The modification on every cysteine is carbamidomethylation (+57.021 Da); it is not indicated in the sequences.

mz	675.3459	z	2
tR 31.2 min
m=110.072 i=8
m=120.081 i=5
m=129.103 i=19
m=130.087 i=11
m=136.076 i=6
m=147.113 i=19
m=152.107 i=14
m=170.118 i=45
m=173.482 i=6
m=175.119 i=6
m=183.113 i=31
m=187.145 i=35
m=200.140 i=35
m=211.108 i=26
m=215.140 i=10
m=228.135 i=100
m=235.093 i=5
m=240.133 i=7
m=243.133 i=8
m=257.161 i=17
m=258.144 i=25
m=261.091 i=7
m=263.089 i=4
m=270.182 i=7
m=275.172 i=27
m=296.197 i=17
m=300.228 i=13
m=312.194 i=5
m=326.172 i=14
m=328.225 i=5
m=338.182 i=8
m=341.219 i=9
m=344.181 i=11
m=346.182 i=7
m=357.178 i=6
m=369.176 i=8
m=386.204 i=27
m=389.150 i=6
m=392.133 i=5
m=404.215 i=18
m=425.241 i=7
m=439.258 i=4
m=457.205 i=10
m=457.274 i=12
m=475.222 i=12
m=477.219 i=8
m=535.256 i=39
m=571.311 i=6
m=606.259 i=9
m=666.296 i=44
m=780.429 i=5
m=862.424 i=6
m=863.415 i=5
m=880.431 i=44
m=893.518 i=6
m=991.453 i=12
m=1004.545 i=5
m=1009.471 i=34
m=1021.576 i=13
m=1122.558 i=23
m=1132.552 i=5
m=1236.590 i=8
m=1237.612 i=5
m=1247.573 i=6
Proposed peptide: LNLEK[hydroxyisobutyryl]MMEQK (0.90)
Error: +3.1 ppm | Explained intensity: 67% | Cleavages seen: 9 of 9 | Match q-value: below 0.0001 | From protein: Dihydrolipoyl dehydrogenase, mitochondrial (Dld, O08749) | Location: 118-127 | Stretches of unproven order: none
Matched peaks: y1-H2O = 129.10, y1-NH3 = 130.09, y1 = 147.11, a2 = 200.14, b2-NH3 = 211.11, internal LE-CO = 215.14, b2 = 228.14, internal MM-CO = 235.09, internal LE = 243.13, y2-H2O = 257.16, y2-NH3 = 258.14, internal ME = 261.09, internal MM = 263.09, y2 = 275.17, internal EK[hydroxyisobutyryl]-H2O = 326.17, b3 = 341.22, internal EK[hydroxyisobutyryl] = 344.18, internal K[hydroxyisobutyryl]M = 346.18, internal NLE = 357.18, y3-H2O = 386.20, internal MEQ = 389.15, internal MME = 392.13, y3 = 404.22, internal EK[hydroxyisobutyryl]M = 475.22, internal K[hydroxyisobutyryl]MM = 477.22, y4 = 535.26, internal NLEK[hydroxyisobutyryl] = 571.31, y5 = 666.30, y6-H2O = 862.42, y6 = 880.43, y7-H2O = 991.45, y7 = 1009.47, y8 = 1122.56, y9 = 1236.59

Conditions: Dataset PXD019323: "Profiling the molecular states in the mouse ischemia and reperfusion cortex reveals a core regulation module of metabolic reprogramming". The origin of the sample is Mus musculus. Protein cleavage by trypsin. Measured on Q Exactive Plus (HCD).